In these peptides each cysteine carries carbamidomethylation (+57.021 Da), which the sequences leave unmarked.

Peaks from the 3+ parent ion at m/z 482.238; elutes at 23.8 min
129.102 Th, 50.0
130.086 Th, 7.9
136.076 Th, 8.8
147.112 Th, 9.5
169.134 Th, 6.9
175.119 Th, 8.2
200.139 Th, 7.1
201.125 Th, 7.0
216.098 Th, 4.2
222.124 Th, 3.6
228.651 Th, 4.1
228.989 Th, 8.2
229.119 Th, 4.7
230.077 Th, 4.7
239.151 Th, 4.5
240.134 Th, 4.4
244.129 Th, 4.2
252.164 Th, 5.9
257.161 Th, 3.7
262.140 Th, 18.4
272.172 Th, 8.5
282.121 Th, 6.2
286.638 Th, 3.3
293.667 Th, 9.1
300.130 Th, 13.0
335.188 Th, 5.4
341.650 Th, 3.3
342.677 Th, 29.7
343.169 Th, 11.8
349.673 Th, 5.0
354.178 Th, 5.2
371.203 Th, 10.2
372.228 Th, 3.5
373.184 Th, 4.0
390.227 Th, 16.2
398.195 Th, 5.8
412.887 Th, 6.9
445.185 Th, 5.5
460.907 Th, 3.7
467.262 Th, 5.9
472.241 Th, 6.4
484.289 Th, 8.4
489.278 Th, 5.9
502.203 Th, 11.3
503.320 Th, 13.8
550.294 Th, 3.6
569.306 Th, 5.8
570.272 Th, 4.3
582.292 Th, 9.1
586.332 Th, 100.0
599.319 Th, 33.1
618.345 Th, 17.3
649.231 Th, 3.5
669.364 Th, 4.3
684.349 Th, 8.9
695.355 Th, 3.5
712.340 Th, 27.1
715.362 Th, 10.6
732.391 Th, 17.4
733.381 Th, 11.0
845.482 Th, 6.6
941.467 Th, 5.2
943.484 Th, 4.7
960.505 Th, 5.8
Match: GSHYGPIM[+15.9949]PVSQR
Reliability: 99%
Mods: oxidation on M8
Formula: C62H97N19O19S
Theoretical neutral mass: 1443.6929 Da
Share of listed intensity explained: 37%
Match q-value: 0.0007
Measured neutral mass: 1443.692 Da
Ion assignments:
129.102 Th, 50.0 = n/a
130.086 Th, 7.9 = n/a
136.076 Th, 8.8 = imm. Y
147.112 Th, 9.5 = n/a
169.134 Th, 6.9 = n/a
175.119 Th, 8.2 = y1
200.139 Th, 7.1 = n/a
201.125 Th, 7.0 = n/a
216.098 Th, 4.2 = n/a
222.124 Th, 3.6 = n/a
228.651 Th, 4.1 = n/a
228.989 Th, 8.2 = n/a
229.119 Th, 4.7 = n/a
230.077 Th, 4.7 = n/a
239.151 Th, 4.5 = n/a
240.134 Th, 4.4 = n/a
244.129 Th, 4.2 = n/a
252.164 Th, 5.9 = n/a
257.161 Th, 3.7 = n/a
262.140 Th, 18.4 = n/a
272.172 Th, 8.5 = n/a
282.121 Th, 6.2 = b3
286.638 Th, 3.3 = n/a
293.667 Th, 9.1 = y5++
300.130 Th, 13.0 = b6++
335.188 Th, 5.4 = n/a
341.650 Th, 3.3 = n/a
342.677 Th, 29.7 = n/a
343.169 Th, 11.8 = n/a
349.673 Th, 5.0 = n/a
354.178 Th, 5.2 = n/a
371.203 Th, 10.2 = n/a
372.228 Th, 3.5 = n/a
373.184 Th, 4.0 = y3-NH3
390.227 Th, 16.2 = n/a
398.195 Th, 5.8 = n/a
412.887 Th, 6.9 = n/a
445.185 Th, 5.5 = b4
460.907 Th, 3.7 = prec-CH4SO+++
467.262 Th, 5.9 = n/a
472.241 Th, 6.4 = n/a
484.289 Th, 8.4 = n/a
489.278 Th, 5.9 = y4
502.203 Th, 11.3 = b5
503.320 Th, 13.8 = n/a
550.294 Th, 3.6 = y10-CH4SO++
569.306 Th, 5.8 = y5-NH3
570.272 Th, 4.3 = n/a
582.292 Th, 9.1 = y10++
586.332 Th, 100.0 = y5
599.319 Th, 33.1 = n/a
618.345 Th, 17.3 = n/a
649.231 Th, 3.5 = n/a
669.364 Th, 4.3 = y6-CH4SO
684.349 Th, 8.9 = a7
695.355 Th, 3.5 = n/a
712.340 Th, 27.1 = b7
715.362 Th, 10.6 = y6-H2O
732.391 Th, 17.4 = n/a
733.381 Th, 11.0 = n/a
845.482 Th, 6.6 = n/a
941.467 Th, 5.2 = n/a
943.484 Th, 4.7 = n/a
960.505 Th, 5.8 = n/a

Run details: The enzyme used for digestion was trypsin. These are HCD spectra acquired on Orbitrap Exploris 480.